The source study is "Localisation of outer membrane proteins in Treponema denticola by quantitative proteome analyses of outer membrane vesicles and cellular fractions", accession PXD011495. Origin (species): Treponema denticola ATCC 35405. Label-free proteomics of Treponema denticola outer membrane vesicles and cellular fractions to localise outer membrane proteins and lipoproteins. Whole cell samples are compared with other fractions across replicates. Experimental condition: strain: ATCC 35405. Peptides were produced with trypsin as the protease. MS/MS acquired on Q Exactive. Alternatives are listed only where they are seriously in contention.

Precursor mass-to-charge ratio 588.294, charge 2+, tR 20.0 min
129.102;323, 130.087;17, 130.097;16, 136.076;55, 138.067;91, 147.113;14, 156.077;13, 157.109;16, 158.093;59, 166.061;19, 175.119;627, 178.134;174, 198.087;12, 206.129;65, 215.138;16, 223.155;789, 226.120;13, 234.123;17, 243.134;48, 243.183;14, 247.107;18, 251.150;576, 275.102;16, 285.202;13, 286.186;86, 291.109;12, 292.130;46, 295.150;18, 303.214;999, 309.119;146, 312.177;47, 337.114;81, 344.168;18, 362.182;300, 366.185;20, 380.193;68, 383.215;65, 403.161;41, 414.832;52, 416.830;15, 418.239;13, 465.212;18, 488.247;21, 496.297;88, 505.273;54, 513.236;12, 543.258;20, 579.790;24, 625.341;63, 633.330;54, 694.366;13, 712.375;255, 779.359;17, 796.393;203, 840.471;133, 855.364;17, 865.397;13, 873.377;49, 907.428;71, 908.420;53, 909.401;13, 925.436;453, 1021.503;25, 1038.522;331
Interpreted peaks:
y1 +R 175.119
y2 +K 303.214
y3 +D 418.239
y4 +S 505.273
y5 +Q 633.330
y6 +Y 796.393
y7 +E 925.436
y8 +L 1038.522
b2 +HL 251.150
b3 +E 380.193
b4 +Y 543.258
b7 +QSD 873.377
y1-H2O 157.109
y1-NH3 158.093
y2-H2O 285.202
y2-NH3 286.186
y4-NH3 488.247
y7-H2O 907.428
y8-NH3 1021.503
b3-H2O 362.182
b7-H2O 855.364
a2 223.155
int. LE-CO 215.138
int. LE 243.134
int. YQ 292.130
imm. Y 136.076
Peptide: HLEYQSDKR (99%)
Elemental formula: C50H78N16O17
Explained intensity: 71%
Backbone bonds with an ion: 8 of 8
Protein's organism: Treponema denticola
Precursor neutral mass: 1174.573 Da